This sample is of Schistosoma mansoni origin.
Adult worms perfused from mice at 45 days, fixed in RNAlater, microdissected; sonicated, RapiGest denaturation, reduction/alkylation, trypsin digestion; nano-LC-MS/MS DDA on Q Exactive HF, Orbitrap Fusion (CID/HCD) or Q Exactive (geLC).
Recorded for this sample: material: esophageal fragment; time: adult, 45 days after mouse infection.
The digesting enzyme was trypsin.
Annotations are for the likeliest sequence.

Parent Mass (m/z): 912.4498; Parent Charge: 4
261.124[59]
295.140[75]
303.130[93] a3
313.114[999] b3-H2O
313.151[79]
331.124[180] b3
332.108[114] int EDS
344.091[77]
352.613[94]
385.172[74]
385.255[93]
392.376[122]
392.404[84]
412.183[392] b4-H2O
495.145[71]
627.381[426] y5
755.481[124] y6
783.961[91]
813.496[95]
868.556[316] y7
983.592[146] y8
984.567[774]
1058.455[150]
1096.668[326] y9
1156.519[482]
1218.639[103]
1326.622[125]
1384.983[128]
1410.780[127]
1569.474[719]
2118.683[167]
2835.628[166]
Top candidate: [Acetyl]-SNSVEDSEIETNYHEVVDGFEKLDLKPELLR - 60%